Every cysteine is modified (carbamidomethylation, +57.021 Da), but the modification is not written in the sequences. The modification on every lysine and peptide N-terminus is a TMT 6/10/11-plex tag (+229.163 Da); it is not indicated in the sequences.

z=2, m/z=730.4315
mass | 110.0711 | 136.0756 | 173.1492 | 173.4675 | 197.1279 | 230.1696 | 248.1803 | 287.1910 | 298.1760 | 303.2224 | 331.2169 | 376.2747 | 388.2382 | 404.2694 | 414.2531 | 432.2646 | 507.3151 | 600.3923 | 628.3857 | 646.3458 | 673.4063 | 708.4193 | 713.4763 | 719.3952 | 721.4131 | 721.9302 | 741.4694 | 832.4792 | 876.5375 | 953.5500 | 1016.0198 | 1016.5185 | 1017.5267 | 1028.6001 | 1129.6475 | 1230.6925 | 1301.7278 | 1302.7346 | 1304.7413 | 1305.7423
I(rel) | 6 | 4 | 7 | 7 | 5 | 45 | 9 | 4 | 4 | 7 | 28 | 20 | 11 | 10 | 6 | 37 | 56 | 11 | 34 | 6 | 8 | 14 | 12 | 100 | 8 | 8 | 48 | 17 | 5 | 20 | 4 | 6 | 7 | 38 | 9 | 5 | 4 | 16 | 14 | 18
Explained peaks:
mz,ion
719.40,y4
507.32,y2
741.47,b5
230.17,whole tag
1028.60,y7
432.26,b2
628.39,b4
331.22,b1
953.55,b7
376.27,y1
832.48,y5
713.48,a5
600.39,a4
404.27,a2
1129.65,y8
303.22,a1
414.25,b2-H2O
197.13,internal-PV
298.18,internal-TPV
Likeliest peptide: TTPVIPDMK
Certainty: near certain, 99%
Formula: C60[13C]8H116N12[15N]2O18S
Error: -2.6 ppm
Bond coverage: 6 of 8
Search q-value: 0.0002
From protein: DNA replication licensing factor MCM4 (CTHT_0057150, G0SCG6)
Residues: 408-416
Precursor neutral mass: 1458.848 Da

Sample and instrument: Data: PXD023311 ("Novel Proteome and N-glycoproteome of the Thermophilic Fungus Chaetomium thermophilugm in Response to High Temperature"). This one is from Thermochaetoides thermophila. Sample conditions: strain: CGMCC 3.17990; material: mycelium; medium: CCM medium; time: 3 days growth; temperature: 30, 50 and 55 °C mixed in one TMT set; fraction: 9. The proteins had been digested by trypsin. MS2 spectra: HCD, acquired on Q Exactive Plus.